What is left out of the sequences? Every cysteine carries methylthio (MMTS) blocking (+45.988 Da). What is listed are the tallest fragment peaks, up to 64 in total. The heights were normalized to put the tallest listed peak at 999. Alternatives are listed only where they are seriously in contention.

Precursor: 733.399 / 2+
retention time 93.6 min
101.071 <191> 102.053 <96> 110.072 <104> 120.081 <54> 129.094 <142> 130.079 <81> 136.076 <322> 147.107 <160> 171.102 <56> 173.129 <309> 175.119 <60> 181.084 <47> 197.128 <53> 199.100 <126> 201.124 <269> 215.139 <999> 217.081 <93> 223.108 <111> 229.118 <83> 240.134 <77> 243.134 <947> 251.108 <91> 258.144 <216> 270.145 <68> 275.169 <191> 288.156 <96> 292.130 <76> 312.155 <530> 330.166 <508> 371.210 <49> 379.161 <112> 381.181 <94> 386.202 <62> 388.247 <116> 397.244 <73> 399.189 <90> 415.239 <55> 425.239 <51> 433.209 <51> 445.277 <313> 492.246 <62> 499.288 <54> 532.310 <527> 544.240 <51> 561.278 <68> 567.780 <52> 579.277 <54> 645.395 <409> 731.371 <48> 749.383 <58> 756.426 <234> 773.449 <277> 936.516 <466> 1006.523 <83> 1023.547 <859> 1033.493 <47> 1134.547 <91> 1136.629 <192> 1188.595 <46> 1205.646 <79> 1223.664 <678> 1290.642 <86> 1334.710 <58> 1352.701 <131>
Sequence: IESLSYQLSGLQK 99%
Protein: Lamin-B2 (LMNB2, A0A3Q2U596) | Residues: 351-363 | Neutral mass: 1464.783 Da
Annotated peaks:
275.169	y2+
445.277	y4+
532.310	y5+
645.395	y6+
773.449	y7+
936.516	y8+
1023.547	y9+
1136.629	y10+
1223.664	y11+
1352.701	y12+
243.134	b2+
330.166	b3+
258.144	y2-NH3+
756.426	y7-NH3+
1006.523	y9-NH3+
1205.646	y11-H2O+
312.155	b3-H2O+
425.239	b4-H2O+
215.139	a2+
173.129	internal SL-CO
201.124	internal SL
217.081	internal ES
270.145	internal SLS-H2O
288.156	internal SLS
292.130	internal YQ
379.161	internal SYQ
386.202	internal QLSG
492.246	internal LSYQ
101.071	imm Q
136.076	imm Y

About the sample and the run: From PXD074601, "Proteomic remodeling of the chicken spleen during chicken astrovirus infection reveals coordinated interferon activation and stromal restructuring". The sample was obtained from Gallus gallus. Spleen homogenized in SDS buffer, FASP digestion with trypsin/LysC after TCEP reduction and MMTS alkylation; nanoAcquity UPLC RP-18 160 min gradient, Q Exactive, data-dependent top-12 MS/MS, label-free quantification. Experimental condition: strain: specific-pathogen-free White Leghorn; material: spleen; time: 4 days post-infection. The enzyme used for digestion was trypsin. Instrument for these spectra: Q Exactive.